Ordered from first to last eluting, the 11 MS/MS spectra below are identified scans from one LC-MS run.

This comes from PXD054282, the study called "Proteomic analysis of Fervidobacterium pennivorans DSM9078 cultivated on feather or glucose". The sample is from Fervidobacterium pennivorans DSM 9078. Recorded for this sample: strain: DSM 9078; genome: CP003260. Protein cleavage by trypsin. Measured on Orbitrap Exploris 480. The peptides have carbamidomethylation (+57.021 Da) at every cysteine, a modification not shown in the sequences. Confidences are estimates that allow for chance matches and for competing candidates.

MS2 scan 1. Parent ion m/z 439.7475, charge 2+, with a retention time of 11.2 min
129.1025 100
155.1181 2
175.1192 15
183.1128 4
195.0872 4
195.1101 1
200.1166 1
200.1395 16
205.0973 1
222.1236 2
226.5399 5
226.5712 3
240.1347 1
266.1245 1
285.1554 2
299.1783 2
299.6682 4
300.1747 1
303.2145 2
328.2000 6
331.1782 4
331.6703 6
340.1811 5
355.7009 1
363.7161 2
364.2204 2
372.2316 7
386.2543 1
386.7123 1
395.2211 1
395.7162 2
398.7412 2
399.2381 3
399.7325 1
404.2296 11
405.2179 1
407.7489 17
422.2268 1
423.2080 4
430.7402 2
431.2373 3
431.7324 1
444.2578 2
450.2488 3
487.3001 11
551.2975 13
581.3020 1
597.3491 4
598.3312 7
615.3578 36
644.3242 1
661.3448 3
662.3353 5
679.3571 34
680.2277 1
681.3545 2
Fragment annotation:
ion	m/z
y1	175.12
y2	303.21
y3	450.25
y4	551.30
y5	679.36
y5²⁺	340.18
y6²⁺	404.23
b2	200.14
b3	328.20
y3-CH4SO	386.25
y4-CH4SO	487.30
y5-CH4SO	615.36
y5-H2O	661.34
y5-NH3	662.34
y5-H2O²⁺	331.18
y5-NH3²⁺	331.67
y6-CH4SO²⁺	372.23
y6-H2O²⁺	395.22
y6-NH3²⁺	395.72
b2-NH3	183.11
prec-CH4SO²⁺	407.75
prec-H2O²⁺	430.74
prec-NH3²⁺	431.24
Peptide: AKQTM[Oxidation]KR
Confidence: 0.99
Theoretical neutral mass: 877.4804 Da; Error: +0.1 ppm; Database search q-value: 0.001; From protein: Small ribosomal subunit protein uS4 (rpsD, H9UD70); Protein positions: 59-65; Precursor neutral mass: 877.480 Da

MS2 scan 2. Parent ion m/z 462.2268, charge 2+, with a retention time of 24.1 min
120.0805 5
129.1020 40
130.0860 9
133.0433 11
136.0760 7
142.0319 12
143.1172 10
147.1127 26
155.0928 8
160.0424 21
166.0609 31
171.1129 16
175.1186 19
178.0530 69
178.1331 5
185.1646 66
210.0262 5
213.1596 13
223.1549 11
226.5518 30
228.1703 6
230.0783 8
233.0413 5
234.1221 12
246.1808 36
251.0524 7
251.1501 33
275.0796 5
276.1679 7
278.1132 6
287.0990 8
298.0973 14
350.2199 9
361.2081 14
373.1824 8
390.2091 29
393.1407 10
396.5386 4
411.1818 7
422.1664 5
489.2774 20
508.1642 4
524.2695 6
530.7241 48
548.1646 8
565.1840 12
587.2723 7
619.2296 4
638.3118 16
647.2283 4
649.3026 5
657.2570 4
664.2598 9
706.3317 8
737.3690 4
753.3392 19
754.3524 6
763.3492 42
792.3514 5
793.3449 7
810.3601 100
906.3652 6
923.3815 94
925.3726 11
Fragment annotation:
ion	m/z
y1	147.11
y2	246.18
y3	361.21
y4	524.27
y5	638.31
y6	753.34
y7	810.36
b2	171.11
y1-H2O	129.10
y1-NH3	130.09
y2-H2O	228.17
y7-H2O	792.35
a2	143.12
GDN internal	287.10
DNY internal	393.14
DNYD internal	508.16
immonium Y	136.08
Peptide: IGDNYDVK
Confidence: 0.99
Theoretical neutral mass: 922.4396 Da; Error: -0.6 ppm; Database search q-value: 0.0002; From protein: Phosphoenolpyruvate carboxykinase (Ferpe_0968, H9UC35); Protein positions: 52-59; Precursor neutral mass: 922.439 Da
Likely interfering peptide: LVIHCGGCVNTR (3+, m/z 462.56): y1 175.12, b2 213.16, y2 276.17, y3 390.21, y4 489.28, y5 649.30, y6 706.33, y7 763.35, y8 923.38

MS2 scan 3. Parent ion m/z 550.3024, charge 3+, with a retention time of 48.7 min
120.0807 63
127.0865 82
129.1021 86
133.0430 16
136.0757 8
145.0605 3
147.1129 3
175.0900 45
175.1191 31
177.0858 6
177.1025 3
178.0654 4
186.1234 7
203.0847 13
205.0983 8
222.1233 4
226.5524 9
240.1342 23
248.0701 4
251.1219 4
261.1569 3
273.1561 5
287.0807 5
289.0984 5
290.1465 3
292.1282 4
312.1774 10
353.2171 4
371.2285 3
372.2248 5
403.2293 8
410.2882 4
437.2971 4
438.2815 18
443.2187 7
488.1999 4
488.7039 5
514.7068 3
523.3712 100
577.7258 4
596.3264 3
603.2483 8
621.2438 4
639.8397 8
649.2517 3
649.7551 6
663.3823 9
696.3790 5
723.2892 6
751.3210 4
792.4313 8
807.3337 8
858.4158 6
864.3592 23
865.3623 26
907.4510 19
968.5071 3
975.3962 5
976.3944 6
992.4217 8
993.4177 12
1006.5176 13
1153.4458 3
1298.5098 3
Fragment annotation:
ion	m/z
y1	175.12
y2	290.15
y3	403.23
y5	663.38
y6	792.43
y7	907.45
y8	1006.52
y10²⁺	596.33
y11²⁺	639.84
y12²⁺	696.38
b3	371.23
b2-H2O	240.13
b3-H2O	353.22
b9-H2O	968.51
SGK internal	273.16
SGKV internal	372.22
immonium F	120.08
Peptide: EKISGKVDEIFIDR
Confidence: 0.99
Theoretical neutral mass: 1647.8832 Da; Error: +1.3 ppm; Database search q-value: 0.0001; From protein: Peptidase family protein (Ferpe_1344, H9UD28); Protein positions: 27-40; Precursor neutral mass: 1647.885 Da
Likely interfering peptide: AMFGSCQGGFCMHR (3+, m/z 549.22): b2 203.08, y2 312.18, y3 443.22, y4 603.25, y6 807.33, y7 864.36, y8 992.42

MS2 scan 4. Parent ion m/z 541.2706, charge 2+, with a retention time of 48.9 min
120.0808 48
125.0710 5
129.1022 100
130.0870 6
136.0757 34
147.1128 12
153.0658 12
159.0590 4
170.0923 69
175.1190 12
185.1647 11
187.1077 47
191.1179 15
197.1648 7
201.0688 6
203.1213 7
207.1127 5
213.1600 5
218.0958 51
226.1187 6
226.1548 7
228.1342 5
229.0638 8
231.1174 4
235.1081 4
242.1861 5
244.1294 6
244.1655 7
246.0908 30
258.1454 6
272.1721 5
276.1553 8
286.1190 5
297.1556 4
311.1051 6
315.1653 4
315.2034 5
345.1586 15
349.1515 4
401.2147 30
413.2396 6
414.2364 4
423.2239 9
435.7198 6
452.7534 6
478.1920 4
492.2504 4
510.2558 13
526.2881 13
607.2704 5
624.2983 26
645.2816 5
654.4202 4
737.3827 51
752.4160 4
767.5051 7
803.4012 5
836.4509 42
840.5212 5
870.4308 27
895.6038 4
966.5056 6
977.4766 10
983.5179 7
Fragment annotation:
ion	m/z
y1	147.11
y2	276.16
y3	423.22
y4	510.26
y5	624.30
y6	737.38
y7	836.45
b2	246.09
b3	345.16
y1-H2O	129.10
y1-NH3	130.09
y2-H2O	258.15
y4-H2O	492.25
y5-NH3	607.27
b2-NH3	229.06
a2	218.10
INS-H2O internal	297.16
INS internal	315.17
NSF internal	349.15
VINS internal	414.24
NSFE internal	478.19
immonium F	120.08
Peptide: NMVINSFEK
Confidence: 0.99
Theoretical neutral mass: 1080.5274 Da; Error: -0.7 ppm; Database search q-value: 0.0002; From protein: Transcriptional regulator/sugar kinase (Ferpe_0410, H9UAK7); Protein positions: 120-128; Precursor neutral mass: 1080.527 Da

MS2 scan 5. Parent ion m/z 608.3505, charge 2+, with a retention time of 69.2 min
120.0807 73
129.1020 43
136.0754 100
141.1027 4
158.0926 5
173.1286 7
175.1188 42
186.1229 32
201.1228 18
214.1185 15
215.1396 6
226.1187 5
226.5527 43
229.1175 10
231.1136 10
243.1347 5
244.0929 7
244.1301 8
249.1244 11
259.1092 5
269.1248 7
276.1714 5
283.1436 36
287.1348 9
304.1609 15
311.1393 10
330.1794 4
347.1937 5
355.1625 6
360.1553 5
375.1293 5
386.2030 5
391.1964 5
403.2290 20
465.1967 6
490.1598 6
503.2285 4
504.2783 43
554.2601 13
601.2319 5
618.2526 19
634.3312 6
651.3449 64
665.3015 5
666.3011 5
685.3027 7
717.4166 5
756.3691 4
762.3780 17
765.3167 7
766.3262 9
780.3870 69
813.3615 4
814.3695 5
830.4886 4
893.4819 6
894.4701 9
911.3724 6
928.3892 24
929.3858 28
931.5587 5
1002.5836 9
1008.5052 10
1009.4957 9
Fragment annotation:
ion	m/z
y3	347.19
y7	717.42
y8	830.49
y9	931.56
y10	1002.58
b2	214.12
b4	386.20
y1-H2O	129.10
a2	186.12
Peptide: NVATLASLVAEK
Confidence: 0.90
Theoretical neutral mass: 1214.6871 Da; Error: -0.5 ppm; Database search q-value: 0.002; From protein: Domain HDIG-containing protein (Ferpe_1607, H9UDS3); Protein positions: 221-232; Precursor neutral mass: 1214.686 Da
Likely interfering peptide: YFKDMQDIEFTVER (3+, m/z 607.62): y1 175.12, y2 304.16, b2 311.14, y3 403.23, y4 504.28, b4 554.26, y5 651.34, b5 685.30, y6 780.39, b6 813.36, b7 928.39, y8 1008.51

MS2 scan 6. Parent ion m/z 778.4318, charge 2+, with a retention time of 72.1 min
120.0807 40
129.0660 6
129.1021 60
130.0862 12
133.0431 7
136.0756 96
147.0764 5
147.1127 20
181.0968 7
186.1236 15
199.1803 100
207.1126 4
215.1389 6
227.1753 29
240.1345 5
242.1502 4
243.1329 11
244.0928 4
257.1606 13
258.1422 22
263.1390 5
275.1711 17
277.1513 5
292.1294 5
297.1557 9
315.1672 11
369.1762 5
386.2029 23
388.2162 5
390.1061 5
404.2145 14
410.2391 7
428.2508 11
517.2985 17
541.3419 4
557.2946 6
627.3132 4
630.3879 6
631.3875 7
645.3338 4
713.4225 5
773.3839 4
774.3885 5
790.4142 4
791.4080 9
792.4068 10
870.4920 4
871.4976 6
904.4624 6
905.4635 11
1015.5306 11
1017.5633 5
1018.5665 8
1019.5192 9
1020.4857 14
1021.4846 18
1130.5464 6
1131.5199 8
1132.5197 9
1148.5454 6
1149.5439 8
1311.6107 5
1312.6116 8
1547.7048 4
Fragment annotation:
ion	m/z
y1	147.11
y9	1015.53
b3	315.17
b4	428.25
b5	541.34
y1-H2O	129.10
y1-NH3	130.09
y2-H2O	258.14
b3-H2O	297.16
b4-H2O	410.24
Peptide: ISNILPGEEITLEK
Confidence: 0.90
Theoretical neutral mass: 1554.8505 Da; Error: -0.9 ppm; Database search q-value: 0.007; From protein: Polymerase with PALM domain, HD hydrolase domain and Zn ribbon (Ferpe_1517, H9UDJ2); Protein positions: 18-31; Precursor neutral mass: 1554.849 Da

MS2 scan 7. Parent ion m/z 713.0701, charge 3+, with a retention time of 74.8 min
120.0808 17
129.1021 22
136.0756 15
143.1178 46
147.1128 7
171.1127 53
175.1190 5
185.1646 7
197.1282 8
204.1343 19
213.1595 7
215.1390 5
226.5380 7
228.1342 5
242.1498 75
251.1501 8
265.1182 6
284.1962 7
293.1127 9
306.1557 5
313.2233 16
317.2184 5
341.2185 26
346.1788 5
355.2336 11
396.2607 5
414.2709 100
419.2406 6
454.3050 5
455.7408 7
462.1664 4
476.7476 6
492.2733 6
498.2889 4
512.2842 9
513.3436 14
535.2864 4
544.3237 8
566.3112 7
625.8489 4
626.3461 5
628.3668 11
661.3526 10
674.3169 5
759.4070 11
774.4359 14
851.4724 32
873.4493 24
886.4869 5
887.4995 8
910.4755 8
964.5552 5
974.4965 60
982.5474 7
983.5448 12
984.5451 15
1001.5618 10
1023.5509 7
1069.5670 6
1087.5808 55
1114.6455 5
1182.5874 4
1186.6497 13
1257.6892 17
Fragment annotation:
ion	m/z
y1	147.11
y6	661.35
y7	774.44
y9	1001.56
y10	1114.65
b8	910.48
b8²⁺	455.74
b9	1023.55
b9²⁺	512.28
b11²⁺	625.85
y1-H2O	129.10
y9-H2O	983.54
y9-NH3	984.55
y18-NH3²⁺	982.55
b11²⁺ 13C	626.35
Peptide: RPKDNVAEILNIIGDVKDK
Confidence: 0.90
Theoretical neutral mass: 2136.1903 Da; Error: -0.8 ppm; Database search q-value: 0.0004; From protein: Ribose-phosphate pyrophosphokinase (prs, H9UBV1); Protein positions: 200-218; Precursor neutral mass: 2136.188 Da

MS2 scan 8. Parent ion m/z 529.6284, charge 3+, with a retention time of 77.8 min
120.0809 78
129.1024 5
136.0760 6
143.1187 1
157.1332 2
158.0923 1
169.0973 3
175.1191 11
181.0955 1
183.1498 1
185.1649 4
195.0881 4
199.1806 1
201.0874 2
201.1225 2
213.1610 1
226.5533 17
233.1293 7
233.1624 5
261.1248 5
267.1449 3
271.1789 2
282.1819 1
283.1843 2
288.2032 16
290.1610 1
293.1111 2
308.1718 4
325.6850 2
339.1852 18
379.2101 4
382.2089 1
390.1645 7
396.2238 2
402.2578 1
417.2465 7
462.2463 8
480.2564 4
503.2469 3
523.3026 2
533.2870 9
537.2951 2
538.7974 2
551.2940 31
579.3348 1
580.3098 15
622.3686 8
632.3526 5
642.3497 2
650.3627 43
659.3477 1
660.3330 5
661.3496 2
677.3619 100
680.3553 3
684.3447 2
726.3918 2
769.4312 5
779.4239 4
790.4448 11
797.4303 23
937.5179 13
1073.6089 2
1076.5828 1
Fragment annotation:
ion	m/z
y1	175.12
y2	288.20
y3	417.25
y4	580.31
y5	677.36
y5²⁺	339.19
y6	790.44
y7	937.52
b2	195.09
b3	308.17
b4	379.21
b5	480.26
b6	551.29
b7	650.36
b7²⁺	325.69
b8	797.43
y1-NH3	158.09
y2-NH3	271.18
y5-H2O	659.35
y5-NH3	660.33
b3-H2O	290.16
b5-H2O	462.25
b6-H2O	533.29
b6-H2O²⁺	267.14
b7-H2O	632.35
b8-H2O	779.42
a6	523.30
a7	622.37
a8	769.43
PY-CO internal	233.13
PY internal	261.12
YE internal	293.11
PYE internal	390.16
LPYE internal	503.25
immonium F	120.08
immonium Y	136.08
Peptide: HGLATAVFLPYELR
Confidence: 0.99
Theoretical neutral mass: 1585.8617 Da; Error: +1.1 ppm; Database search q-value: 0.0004; From protein: Alcohol dehydrogenase, class IV (Ferpe_1132, H9UCJ0); Protein positions: 267-280; Precursor neutral mass: 1585.863 Da

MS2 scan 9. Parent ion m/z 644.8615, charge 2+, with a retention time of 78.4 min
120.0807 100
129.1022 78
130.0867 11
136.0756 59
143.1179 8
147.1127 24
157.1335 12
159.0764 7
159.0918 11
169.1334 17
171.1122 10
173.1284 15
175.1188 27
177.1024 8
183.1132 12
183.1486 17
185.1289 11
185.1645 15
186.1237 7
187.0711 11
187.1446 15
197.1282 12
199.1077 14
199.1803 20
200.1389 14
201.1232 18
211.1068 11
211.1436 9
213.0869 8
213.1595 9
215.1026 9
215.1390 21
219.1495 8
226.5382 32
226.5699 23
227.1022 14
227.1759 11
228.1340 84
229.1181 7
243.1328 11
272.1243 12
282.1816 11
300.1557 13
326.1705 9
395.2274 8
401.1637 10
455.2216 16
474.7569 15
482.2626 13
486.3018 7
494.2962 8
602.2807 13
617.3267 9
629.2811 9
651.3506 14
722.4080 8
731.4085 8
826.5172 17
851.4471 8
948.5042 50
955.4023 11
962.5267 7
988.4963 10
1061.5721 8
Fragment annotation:
ion	m/z
y1	147.11
y4	494.30
y6	722.41
y7	851.45
y8	948.50
y8²⁺	474.76
b2	228.13
y1-H2O	129.10
y1-NH3	130.09
b2-NH3	211.11
a2	200.14
PEV internal	326.17
PEVEF internal	602.28
immonium F	120.08
Peptide: INLPEVEFVTK
Confidence: 0.98
Theoretical neutral mass: 1287.7075 Da; Error: +0.8 ppm; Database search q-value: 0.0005; From protein: tRNA pseudouridine synthase B (truB, H9UCV1); Protein positions: 159-169; Precursor neutral mass: 1287.708 Da

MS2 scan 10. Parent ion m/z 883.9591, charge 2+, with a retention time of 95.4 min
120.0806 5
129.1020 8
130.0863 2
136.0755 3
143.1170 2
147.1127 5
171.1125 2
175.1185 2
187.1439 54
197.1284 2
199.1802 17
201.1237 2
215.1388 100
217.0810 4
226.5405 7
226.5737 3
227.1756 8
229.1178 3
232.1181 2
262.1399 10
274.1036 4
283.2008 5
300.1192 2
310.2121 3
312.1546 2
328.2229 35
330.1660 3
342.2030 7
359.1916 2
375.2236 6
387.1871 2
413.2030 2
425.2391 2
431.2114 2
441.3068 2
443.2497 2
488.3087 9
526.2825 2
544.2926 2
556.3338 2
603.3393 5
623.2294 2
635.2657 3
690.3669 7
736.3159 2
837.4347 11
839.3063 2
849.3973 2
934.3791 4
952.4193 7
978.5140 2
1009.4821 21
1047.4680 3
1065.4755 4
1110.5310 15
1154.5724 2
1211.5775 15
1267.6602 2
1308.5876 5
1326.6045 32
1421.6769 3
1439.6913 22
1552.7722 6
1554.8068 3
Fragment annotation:
ion	m/z
y1	147.11
y2	262.14
y3	375.22
y4	488.31
y5	603.34
y6	690.37
y7	837.43
y9	1009.48
y10	1110.53
y11	1211.58
y12	1326.60
y13	1439.69
y14	1552.77
b2	215.14
b3	328.22
b4	441.31
b5	556.33
y1-H2O	129.10
y1-NH3	130.09
y12-H2O	1308.59
y13-H2O	1421.68
b2-H2O	197.13
b3-H2O	310.21
a2	187.14
LI-CO internal	199.18
ID-CO internal	201.12
DT internal	217.08
LI internal	227.18
ID internal	229.12
TGD internal	274.10
IDT-H2O internal	312.15
IDT internal	330.17
IID internal	342.20
IDTT internal	431.21
IIDT internal	443.25
immonium F	120.08
Peptide: TLIIDTTGDFSDLIDK
Confidence: 0.99
Theoretical neutral mass: 1765.8986 Da; Error: +2.9 ppm; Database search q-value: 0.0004; From protein: Uncharacterized protein involved in exopolysaccharide biosynthesis (Ferpe_0101, H9U9S0); Protein positions: 550-565; Precursor neutral mass: 1765.904 Da

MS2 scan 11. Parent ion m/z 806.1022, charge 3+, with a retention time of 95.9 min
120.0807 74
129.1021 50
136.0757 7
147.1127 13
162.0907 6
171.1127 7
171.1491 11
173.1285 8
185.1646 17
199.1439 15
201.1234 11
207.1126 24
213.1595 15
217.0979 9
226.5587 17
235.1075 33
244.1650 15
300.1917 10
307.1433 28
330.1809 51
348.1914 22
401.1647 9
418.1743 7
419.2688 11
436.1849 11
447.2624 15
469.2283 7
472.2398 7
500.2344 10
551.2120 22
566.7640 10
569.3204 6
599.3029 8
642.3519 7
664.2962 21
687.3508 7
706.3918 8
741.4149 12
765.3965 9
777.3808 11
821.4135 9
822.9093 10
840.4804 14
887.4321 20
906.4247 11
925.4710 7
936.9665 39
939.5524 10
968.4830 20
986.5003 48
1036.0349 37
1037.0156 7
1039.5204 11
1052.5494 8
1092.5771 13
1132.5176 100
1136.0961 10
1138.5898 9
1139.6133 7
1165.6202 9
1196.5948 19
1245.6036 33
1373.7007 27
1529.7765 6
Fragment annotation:
ion	m/z
y1	147.11
y2	244.17
y7	925.47
y8	1039.52
y9	1138.59
b9	1052.55
b10	1165.62
y1-H2O	129.10
y19-NH3²⁺	1136.10
immonium F	120.08
immonium Y	136.08
Peptide: KAIKDFFDSILVNYNQLYPK
Confidence: 0.90
Theoretical neutral mass: 2415.2838 Da; Error: +0.4 ppm; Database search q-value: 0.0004; From protein: CRISPR system single-strand-specific deoxyribonuclease Cas10/Csm1 (subtype III-A) (Ferpe_1554, H9UDM8); Protein positions: 777-796; Precursor neutral mass: 2415.285 Da
Likely interfering peptide: FSIVVVEDGVKLPEEIIDECK (3+, m/z 806.75): b2 235.11, y2 307.14, b3 348.19, y3 436.18, b4 447.26, y4 551.21, y5 664.30, y6 777.38, y7 906.42, y9 1132.52, y10 1245.60, y11 1373.70